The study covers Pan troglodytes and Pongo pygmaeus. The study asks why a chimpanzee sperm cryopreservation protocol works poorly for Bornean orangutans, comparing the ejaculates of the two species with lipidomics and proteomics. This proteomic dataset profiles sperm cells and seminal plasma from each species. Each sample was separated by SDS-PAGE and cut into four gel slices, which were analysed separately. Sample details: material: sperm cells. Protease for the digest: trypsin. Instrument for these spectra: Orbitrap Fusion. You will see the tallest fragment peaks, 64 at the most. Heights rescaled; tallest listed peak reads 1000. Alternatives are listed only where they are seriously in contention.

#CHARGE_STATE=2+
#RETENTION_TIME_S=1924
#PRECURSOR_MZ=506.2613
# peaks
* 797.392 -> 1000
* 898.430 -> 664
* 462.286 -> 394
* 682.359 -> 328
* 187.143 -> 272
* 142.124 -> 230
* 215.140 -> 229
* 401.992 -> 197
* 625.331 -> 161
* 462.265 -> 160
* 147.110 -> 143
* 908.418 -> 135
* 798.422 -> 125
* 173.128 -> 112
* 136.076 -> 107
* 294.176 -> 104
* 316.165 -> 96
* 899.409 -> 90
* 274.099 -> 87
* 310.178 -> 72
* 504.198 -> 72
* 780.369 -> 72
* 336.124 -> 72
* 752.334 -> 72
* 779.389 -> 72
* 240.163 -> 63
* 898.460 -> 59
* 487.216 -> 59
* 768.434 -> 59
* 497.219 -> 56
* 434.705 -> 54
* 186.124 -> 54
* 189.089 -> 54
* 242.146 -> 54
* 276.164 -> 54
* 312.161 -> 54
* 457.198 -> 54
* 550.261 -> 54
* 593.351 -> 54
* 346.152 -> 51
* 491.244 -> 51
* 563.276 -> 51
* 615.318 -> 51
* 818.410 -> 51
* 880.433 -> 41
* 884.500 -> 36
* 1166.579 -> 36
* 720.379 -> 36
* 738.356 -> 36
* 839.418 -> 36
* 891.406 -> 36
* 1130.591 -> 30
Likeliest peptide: LTDGYPAFK [very strong, 99%]
Mods: none
Molecular formula: C48H70N10O14
Precursor error: +0.7 ppm
Intensity explained: 52%
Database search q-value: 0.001
Residues the ladder does not order: P6-A7, F8-K9
Peaks accounted for:
immonium Y	136.076
a2	187.143
b2	215.140
y2	294.176
b3-18	312.161
internal PAF	316.165
y4	462.265
b5	550.261
y5	625.331
y6	682.359
y7-17	780.369
y7	797.392
y8-18	880.433
y8	898.430